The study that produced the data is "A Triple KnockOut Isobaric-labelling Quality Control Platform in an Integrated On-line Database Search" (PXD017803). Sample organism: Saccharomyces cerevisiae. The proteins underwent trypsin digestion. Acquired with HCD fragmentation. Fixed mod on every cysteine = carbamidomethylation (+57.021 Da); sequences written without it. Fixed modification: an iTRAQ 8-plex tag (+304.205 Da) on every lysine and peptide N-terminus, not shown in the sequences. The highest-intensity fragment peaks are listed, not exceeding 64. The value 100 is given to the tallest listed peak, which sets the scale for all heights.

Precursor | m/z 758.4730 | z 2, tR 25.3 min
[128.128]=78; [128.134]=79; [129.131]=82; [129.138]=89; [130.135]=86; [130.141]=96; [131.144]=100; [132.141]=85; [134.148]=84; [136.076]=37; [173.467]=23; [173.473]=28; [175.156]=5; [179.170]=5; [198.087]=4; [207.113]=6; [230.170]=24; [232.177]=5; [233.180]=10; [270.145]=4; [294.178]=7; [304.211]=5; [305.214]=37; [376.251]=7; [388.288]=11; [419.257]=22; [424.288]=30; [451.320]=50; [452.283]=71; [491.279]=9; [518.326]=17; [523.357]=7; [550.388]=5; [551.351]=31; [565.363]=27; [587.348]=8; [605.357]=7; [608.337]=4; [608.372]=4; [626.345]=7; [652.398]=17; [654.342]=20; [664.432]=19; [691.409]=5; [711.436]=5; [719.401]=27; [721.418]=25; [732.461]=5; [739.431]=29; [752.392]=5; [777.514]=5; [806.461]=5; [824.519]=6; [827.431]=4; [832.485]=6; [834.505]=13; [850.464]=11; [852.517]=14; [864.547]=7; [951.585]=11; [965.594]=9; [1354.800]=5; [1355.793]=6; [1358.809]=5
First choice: FVTSIVNK
How sure: 0.99
Mods: only the fixed ones; Chemical formula: C56[13C]14H118N16[15N]2O18; Precursor error: +2.1 ppm; Bond coverage: 7 of 7; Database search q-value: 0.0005; Protein's organism: Saccharomyces cerevisiae
What each peak is: 452.283 = b1 | 451.320 = y1 | 305.214 = cleaved tag | 551.351 = b2 | 424.288 = a1 | 739.431 = b4 | 565.363 = y2 | 721.418 = b4-18 | 664.432 = y3 | 652.398 = b3 | 852.517 = b5 | 834.505 = b5-18 | 951.585 = b6 | 965.594 = y6 | 523.357 = a2 | 864.547 = y5 | 824.519 = a5 | 777.514 = y4 | 711.436 = a4